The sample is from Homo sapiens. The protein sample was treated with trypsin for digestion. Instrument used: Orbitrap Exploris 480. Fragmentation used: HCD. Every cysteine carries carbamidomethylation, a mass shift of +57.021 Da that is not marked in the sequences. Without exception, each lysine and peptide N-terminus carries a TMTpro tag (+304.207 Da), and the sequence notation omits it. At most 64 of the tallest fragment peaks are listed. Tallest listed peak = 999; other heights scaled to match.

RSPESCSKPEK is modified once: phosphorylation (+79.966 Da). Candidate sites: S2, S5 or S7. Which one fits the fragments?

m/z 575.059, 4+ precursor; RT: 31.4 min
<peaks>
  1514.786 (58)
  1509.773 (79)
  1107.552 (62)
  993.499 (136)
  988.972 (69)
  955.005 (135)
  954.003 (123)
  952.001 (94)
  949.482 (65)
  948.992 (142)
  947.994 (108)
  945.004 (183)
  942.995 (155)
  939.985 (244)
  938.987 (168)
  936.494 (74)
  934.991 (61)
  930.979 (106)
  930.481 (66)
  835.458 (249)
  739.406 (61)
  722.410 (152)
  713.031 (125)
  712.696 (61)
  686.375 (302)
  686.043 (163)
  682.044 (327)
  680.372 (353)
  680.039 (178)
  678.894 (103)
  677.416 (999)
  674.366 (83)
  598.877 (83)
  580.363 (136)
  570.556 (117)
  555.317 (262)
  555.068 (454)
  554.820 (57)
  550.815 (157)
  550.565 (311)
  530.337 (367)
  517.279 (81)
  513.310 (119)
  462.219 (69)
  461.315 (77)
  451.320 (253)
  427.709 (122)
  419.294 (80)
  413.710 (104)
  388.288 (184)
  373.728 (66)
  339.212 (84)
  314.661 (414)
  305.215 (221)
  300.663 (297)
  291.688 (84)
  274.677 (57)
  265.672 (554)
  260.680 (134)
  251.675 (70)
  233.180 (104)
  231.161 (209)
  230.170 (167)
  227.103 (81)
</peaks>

RS(+79.97)PESCSKPEK, modified at S2. The ions b2++ at 314.661, y7++ at 722.410 and y9++ at 835.458 fit S2 and not S5. Looking at b2++ at 314.661, y7++ at 722.410 and y9++ at 835.458, the match is with S2, not with S7.

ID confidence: almost certain, 99%
What each peak is:
* 451.320 = y1
* 580.363 = y2
* 677.416 = y3
* 339.212 = y3++
* 598.877 = y5++
* 678.894 = y6++
* 722.410 = y7++
* 835.458 = y9++
* 461.315 = b1
* 231.161 = b1++
* 314.661 = b2++
* 427.709 = b4++
* 530.337 = b2-H3PO4
* 265.672 = b2-H3PO4++
* 462.219 = b5-H2O++
* 550.565 = precursor-H3PO4++++
* 570.556 = precursor-H2O++++
* 680.372 = CSK internal
* 993.499 = PESCSK internal
* 305.215 = whole tag
* 550.815 = precursor-H3PO4++++ M+1